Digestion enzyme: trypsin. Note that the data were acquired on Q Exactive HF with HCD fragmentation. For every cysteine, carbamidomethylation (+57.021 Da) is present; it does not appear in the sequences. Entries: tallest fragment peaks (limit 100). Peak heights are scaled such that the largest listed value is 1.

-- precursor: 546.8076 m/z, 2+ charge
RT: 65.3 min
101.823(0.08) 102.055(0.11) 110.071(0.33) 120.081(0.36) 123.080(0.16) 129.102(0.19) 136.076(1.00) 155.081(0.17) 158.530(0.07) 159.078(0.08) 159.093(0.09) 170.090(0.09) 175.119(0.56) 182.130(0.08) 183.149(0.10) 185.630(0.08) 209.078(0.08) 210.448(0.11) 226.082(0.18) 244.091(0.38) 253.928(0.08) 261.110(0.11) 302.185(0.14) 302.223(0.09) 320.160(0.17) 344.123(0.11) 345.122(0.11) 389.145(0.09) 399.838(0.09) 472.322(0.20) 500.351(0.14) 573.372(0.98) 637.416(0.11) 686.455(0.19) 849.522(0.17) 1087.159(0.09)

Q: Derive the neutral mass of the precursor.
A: 1091.601 Da, where the mass equals 2 times (m/z − 1.00728).

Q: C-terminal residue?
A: Arginine, R.

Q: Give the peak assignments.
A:
mz,ion
175.12,y1 +R
472.32,y4 +ILA
573.37,y5 +T
686.46,y6 +I
849.52,y7 +Y
244.09,b2 +EN
226.08,b2-H2O
389.15,b3-H2O
102.06,a1
136.08,immonium Y

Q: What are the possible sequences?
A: ENYITILAR 0.99